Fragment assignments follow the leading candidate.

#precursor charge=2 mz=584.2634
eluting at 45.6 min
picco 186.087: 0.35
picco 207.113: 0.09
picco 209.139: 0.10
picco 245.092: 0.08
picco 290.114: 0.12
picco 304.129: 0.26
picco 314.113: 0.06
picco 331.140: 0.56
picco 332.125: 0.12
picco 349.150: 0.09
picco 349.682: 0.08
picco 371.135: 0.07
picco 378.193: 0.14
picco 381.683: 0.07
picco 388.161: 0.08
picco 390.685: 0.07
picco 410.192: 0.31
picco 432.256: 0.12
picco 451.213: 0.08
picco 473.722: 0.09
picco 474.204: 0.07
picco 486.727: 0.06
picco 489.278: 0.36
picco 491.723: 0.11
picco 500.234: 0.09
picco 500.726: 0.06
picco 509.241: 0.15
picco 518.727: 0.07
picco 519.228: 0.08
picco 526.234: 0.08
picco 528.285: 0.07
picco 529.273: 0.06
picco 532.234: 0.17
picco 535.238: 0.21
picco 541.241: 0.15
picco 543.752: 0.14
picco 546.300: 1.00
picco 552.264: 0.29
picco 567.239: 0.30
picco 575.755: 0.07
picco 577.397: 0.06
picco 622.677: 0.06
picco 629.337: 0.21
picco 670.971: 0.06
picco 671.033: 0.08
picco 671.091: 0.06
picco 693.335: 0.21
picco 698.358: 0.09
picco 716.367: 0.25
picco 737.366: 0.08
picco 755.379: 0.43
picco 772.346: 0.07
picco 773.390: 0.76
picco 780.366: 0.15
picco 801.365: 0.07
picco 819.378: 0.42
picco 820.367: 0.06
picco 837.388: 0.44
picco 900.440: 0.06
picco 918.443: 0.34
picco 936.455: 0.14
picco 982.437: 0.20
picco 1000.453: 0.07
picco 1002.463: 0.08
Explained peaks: none
Sequence: no peptide assigned
Precursor neutral mass: 1166.512 Da

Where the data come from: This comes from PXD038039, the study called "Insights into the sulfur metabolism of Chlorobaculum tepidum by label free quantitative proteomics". Sample organism: Chlorobaculum tepidum TLS. The digesting enzyme was trypsin. Fragmentation mode: HCD.